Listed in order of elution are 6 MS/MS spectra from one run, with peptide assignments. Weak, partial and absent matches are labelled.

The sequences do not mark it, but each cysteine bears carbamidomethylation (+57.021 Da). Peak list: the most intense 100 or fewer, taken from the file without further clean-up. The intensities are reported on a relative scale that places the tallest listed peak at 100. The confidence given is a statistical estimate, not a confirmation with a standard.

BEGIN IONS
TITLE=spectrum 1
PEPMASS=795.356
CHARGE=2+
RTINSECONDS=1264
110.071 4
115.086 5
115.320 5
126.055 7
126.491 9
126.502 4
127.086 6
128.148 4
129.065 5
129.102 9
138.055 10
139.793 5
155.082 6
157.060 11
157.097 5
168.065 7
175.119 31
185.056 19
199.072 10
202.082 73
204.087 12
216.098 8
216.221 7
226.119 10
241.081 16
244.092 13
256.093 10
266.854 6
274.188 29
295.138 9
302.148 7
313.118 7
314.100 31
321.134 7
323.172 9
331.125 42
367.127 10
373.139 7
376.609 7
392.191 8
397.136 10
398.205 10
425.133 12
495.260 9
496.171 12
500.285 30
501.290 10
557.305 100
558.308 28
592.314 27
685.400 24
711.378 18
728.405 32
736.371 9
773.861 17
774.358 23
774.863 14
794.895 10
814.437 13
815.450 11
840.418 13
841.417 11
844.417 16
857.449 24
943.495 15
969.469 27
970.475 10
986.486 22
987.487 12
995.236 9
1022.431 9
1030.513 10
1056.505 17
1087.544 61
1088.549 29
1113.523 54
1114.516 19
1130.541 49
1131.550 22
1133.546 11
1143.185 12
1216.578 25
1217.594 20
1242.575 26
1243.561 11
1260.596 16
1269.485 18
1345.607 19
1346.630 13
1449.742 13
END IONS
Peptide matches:
1. SNEEGSEEK[Carbamyl]GPEVR (90%)
Modifications: carbamylation on K9
Intensity explained: 49%
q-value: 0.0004
Source protein: 14-3-3 protein sigma (SFN, P31947)
Taxon: Homo sapiens
Annotated peaks: 127.086 internal GP-CO | 155.082 internal GP | 175.119 y1 | 185.056 b2-NH3 | 202.082 b2 | 216.098 internal NE-CO | 244.092 internal NE | 274.188 y2 | 313.118 b3-H2O | 314.100 b3-NH3 | 331.125 b3 | 373.139 internal NEE | 500.285 y4 | 501.290 y4 13C | 557.305 y5 | 558.308 y5 13C | 711.378 y6-NH3 | 728.405 y6 | 840.418 y7-NH3 | 841.417 y7-NH3 13C | 857.449 y7 | 969.469 y8-NH3 | 970.475 y8-NH3 13C | 986.486 y8 | 987.487 y8 13C | 1056.505 y9-NH3 | 1113.523 y10-NH3 | 1130.541 y10 | 1131.550 y10 13C

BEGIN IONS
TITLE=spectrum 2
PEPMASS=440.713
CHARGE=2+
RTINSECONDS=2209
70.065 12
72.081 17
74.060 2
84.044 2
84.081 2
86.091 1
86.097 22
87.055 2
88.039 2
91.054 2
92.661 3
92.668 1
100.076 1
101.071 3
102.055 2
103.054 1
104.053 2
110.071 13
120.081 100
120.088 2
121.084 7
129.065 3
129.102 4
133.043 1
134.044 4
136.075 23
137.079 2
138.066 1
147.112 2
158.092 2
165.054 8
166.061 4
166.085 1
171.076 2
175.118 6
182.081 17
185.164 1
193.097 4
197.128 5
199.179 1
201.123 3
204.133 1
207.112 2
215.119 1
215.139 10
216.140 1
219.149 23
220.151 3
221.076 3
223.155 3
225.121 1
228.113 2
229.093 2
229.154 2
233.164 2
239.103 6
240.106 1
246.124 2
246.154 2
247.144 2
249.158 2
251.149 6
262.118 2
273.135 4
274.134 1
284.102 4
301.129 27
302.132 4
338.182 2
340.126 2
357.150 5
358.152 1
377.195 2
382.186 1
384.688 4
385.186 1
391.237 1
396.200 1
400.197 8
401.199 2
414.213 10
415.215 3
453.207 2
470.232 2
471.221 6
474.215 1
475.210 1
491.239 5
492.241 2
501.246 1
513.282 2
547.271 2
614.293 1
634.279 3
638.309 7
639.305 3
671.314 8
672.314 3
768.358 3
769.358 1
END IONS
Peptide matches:
1. FVYHLSD (45%)
Annotated peaks: 72.081 V immonium | 86.097 L/I immonium | 88.039 D immonium | 110.071 H immonium | 120.081 F immonium | 121.084 F immonium 13C | 134.044 y1 | 136.075 Y immonium | 137.079 Y immonium 13C | 201.123 internal LS | 219.149 a2 | 220.151 a2 13C | 221.076 y2 | 223.155 internal HL-CO | 247.144 b2 | 251.149 internal HL | 273.135 internal YH-CO | 274.134 b4++ | 301.129 internal YH | 302.132 internal YH 13C | 338.182 internal HLS | 400.197 internal VYH | 401.199 internal VYH 13C | 414.213 internal YHL | 415.215 internal YHL 13C | 453.207 y4-H2O | 471.221 y4 | 501.246 internal YHLS | 513.282 internal VYHL | 547.271 b4 | 634.279 y5

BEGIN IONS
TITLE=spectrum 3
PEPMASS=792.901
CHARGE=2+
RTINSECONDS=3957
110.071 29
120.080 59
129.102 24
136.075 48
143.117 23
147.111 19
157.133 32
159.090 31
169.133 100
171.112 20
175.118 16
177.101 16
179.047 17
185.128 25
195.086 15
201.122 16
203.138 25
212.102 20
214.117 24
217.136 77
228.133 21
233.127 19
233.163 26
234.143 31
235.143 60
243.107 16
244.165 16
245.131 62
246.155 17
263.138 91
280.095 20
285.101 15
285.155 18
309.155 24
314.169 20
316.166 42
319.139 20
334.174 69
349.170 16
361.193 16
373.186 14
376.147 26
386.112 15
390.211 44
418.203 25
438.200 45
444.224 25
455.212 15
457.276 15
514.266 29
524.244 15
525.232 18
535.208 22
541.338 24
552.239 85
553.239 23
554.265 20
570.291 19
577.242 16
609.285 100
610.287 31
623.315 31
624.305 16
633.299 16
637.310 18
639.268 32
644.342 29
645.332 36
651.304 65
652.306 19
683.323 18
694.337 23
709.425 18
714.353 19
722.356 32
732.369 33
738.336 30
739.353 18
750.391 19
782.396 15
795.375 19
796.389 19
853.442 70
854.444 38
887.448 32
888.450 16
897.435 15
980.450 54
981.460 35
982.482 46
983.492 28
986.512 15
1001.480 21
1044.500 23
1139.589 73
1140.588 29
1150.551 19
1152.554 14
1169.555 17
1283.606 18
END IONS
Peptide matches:
1. GFGGVQVSPPNENVAI (80%)
Annotated peaks: 120.080 F immonium | 177.101 a2 | 185.128 y2-H2O | 203.138 y2 | 319.139 b4 | 390.211 a5 | 418.203 b5 | 645.332 b7 | 714.353 b8-H2O | 732.369 b8 | 739.353 y7-NH3 | 853.442 y8 | 854.444 y8 13C | 1150.551 y11-NH3 | 1169.555 b12 | 1283.606 b13

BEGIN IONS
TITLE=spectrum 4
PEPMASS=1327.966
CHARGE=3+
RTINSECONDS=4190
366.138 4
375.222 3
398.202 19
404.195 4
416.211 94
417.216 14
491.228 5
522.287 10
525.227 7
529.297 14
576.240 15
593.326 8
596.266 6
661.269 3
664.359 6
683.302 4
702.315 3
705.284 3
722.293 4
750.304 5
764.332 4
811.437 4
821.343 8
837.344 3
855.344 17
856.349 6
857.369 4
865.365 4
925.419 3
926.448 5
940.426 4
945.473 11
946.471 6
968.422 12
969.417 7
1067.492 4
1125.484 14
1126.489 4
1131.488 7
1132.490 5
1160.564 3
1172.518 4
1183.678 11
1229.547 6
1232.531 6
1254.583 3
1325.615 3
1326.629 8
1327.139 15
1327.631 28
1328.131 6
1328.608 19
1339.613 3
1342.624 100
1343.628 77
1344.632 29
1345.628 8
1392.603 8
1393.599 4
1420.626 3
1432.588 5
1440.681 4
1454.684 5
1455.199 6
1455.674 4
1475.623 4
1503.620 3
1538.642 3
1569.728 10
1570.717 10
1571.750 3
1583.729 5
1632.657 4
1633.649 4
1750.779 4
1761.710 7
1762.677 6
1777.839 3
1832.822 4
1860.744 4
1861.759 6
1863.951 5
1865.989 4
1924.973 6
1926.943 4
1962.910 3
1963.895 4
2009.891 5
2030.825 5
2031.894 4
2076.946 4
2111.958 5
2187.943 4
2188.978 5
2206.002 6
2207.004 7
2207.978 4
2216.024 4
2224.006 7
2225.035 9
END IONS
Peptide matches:
1. NFPPSQDASGDLYTTSSQLTLPATQCLAGKSVTCHVK isolated at M+2 (25%)
2. NFPPSQDASGDLYTTSSQLTLPATQ[Deamidated]CLAGKSVTCHVK isolated at M+1 (20%)
3. NFPPSQDASGDLYTTSSQ[Deamidated]LTLPATQCLAGKSVTCHVK isolated at M+1 (5%)
Either deamidation, or the instrument picked a heavier isotope.
Annotated peaks, taking the likeliest candidate: 857.369 b8 | 1229.547 b12 | 1342.624 y12-NH3 | 1343.628 y12-NH3 13C | 1344.632 y12-NH3 13C2 | 1345.628 y12-NH3 13C3 | 1392.603 b13 | 1393.599 b13 13C | 1475.623 b14-H2O | 1571.750 y14-NH3 | 1750.779 b17-H2O | 2009.891 b19 | 2206.002 b21-H2O | 2207.004 b21-H2O 13C | 2224.006 b21

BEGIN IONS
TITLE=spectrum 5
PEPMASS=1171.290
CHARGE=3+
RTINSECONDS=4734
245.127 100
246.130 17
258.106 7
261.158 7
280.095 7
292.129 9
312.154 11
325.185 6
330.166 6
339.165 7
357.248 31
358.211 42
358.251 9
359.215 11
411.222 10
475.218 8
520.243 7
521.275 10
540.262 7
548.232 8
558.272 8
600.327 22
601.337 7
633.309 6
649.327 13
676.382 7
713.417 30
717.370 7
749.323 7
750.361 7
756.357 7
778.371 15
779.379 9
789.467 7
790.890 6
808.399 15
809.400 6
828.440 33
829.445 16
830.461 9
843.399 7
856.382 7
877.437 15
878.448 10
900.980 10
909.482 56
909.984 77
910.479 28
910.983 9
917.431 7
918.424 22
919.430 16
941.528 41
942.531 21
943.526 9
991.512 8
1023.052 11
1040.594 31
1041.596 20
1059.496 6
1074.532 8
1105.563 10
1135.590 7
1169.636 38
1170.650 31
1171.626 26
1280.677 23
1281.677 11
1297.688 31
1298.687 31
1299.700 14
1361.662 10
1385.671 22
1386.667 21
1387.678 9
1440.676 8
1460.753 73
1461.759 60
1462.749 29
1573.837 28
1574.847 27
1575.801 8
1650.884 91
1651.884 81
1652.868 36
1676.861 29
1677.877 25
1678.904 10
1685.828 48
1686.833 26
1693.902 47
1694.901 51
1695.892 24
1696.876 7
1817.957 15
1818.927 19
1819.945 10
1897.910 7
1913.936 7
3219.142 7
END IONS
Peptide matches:
1. KLHNLNSNWFPAGSKPFIYQEVIDLGGEPIK (90%)
Modifications: none
Intensity explained: 48%
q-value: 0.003
Annotated peaks: 357.248 y3 | 358.211 internal PFI | 358.251 y3 13C | 359.215 internal PFI 13C | 521.275 internal PFIY | 600.327 y6 | 649.327 internal PFIYQ | 713.417 y7 | 778.371 internal PFIYQE | 779.379 internal PFIYQE 13C | 828.440 y8 | 829.445 y8 13C | 909.482 y16++ | 909.984 y16++ 13C | 910.479 y16++ 13C2 | 910.983 y16++ 13C3 | 941.528 y9 | 942.531 y9 13C | 943.526 y9 13C2 | 1040.594 y10 | 1041.596 y10 13C | 1169.636 y11 | 1170.650 y11 13C | 1280.677 y12-NH3 | 1281.677 y12-NH3 13C | 1297.688 y12 | 1298.687 y12 13C | 1299.700 y12 13C2 | 1460.753 y13 | 1461.759 y13 13C | 1573.837 y14 | 1574.847 y14 13C | 1676.861 b15-H2O | 1677.877 b15-H2O 13C | 1817.957 y16

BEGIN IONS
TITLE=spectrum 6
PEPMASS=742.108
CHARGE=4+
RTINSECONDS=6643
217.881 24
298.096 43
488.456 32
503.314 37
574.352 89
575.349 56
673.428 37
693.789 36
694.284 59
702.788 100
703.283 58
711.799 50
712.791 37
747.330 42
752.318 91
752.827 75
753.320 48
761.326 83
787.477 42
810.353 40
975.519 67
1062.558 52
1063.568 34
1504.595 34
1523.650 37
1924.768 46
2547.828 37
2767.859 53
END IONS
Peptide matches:
1. CHGWVLGEHGDSSVPVWSGMNVAGVSLK (90%)
Modifications: only the fixed ones
Intensity explained: 53%
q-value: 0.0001
Source protein: L-lactate dehydrogenase A chain (LDHA, P00338)
Taxon: Homo sapiens
Annotated peaks: 298.096 b2 | 503.314 y5 | 574.352 y6 | 673.428 y7 | 702.788 b13-H2O++ | 711.799 b13++ | 752.318 b14-H2O++ | 761.326 b14++ | 787.477 y8 | 810.353 b7 | 975.519 y10 | 1062.558 y11 | 1063.568 y11 13C

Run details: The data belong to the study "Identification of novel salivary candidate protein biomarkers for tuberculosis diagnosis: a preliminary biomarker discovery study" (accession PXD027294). The sample was obtained from Homo sapiens. Saliva from people presenting with symptoms suggestive of tuberculosis was profiled by label-free shotgun proteomics to find candidate diagnostic protein biomarkers. Eleven confirmed TB cases were age-matched with eleven patients with other respiratory diseases, and pooled TB and non-TB samples were also run. The digestion used trypsin. Spectra from Q Exactive, fragmentation method HCD.